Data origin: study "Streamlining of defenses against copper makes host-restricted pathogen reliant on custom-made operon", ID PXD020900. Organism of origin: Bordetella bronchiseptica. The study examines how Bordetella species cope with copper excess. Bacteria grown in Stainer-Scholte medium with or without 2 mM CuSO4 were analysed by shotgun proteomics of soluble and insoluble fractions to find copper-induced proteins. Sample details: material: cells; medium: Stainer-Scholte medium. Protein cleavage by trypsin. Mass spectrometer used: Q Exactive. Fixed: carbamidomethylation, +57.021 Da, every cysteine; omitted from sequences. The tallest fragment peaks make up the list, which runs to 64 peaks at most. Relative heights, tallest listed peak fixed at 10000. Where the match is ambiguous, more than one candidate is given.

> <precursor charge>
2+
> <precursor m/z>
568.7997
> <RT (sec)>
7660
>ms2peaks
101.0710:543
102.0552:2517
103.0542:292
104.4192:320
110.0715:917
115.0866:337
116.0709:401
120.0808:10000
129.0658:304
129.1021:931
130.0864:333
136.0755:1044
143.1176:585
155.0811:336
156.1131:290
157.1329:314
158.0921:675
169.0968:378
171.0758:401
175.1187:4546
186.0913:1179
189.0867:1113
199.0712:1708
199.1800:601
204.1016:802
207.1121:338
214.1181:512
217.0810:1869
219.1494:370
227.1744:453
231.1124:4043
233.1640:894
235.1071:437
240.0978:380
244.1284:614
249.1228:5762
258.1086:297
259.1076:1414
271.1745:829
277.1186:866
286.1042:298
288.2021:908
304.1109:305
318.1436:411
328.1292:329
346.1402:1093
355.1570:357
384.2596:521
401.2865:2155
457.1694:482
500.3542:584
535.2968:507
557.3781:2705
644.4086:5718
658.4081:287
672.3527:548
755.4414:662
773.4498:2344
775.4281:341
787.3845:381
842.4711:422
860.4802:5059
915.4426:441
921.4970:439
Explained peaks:
175.1187 y1
288.2021 y2
401.2865 y3
500.3542 y4
557.3781 y5
644.4086 y6
773.4498 y7
860.4802 y8
277.1186 b2
158.0921 y1-NH3
271.1745 y2-NH3
384.2596 y3-NH3
755.4414 y7-H2O
842.4711 y8-H2O
259.1076 b2-H2O
346.1402 b3-H2O
102.0552 a1
249.1228 a2
189.0867 int. SE-CO
199.0712 int. SE-H2O
199.1800 int. LI-CO
207.1121 int. FS-CO
217.0810 int. SE
227.1744 int. LI
235.1071 int. FS
244.1284 int. SGV
286.1042 int. SES-H2O
304.1109 int. SES
120.0808 immonium F
Leading candidate: EFSESGVLIR
Match probability: 99%
Chemical formula: C50H81N13O17
Precursor mass error: -2.2 ppm
Cleavages seen: 8 of 9
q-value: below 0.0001
Source protein: ABC transporter, phosphonate, periplasmic substrate-binding protein (L490_2302, A0ABR4REC7)
Protein's organism: Bordetella bronchiseptica